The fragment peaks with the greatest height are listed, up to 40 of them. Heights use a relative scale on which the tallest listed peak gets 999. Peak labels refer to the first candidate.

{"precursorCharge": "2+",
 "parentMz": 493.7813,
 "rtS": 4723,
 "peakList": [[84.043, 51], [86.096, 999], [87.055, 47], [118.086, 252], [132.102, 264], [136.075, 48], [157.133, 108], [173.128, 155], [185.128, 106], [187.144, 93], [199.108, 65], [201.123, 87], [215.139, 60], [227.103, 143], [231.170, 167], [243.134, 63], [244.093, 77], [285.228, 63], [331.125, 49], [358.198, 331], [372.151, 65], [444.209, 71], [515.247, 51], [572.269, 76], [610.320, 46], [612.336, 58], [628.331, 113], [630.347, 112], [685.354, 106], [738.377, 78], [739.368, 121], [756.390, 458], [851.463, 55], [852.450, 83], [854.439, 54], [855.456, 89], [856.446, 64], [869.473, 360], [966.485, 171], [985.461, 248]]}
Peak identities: 118.086: y1 +V, 231.170: y2 +L, 201.123: b2 +SL, 444.209: b4 +NE, 572.269: b5 +Q, 685.354: b6 +I, 756.390: b7 +A, 869.473: b8 +L, 738.377: b7-H2O, 739.368: b7-NH3, 851.463: b8-H2O, 852.450: b8-NH3, 173.128: a2, 157.133: int(IA-CO), 185.128: int(IA), 244.093: int(NE), 372.151: int(NEQ), 84.043: immonium E-H2O, 86.096: immonium L/I, 87.055: immonium N
First choice: SLNEQIALV
Confidence in the match: near certain, 99%
Modifications: none
Molecular formula: C43H75N11O15
Monoisotopic mass: 985.5444 Da
Precursor mass error: +3.7 ppm
Explained intensity: 62%
Backbone bonds with an ion: 6 of 8
Species: Homo sapiens

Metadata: The origin of the sample is Homo sapiens. Recorded for this sample: run type: fraction series; strain: SK-N-MC expressing HLA-A*02:01; material: cells; health: Ewing sarcoma; treatment: untreated; extract: HLA class I peptides (bb7.2 immunoprecipitation); fraction: 2. Prep note: protease digestion skipped. The measurements were made on Orbitrap Fusion.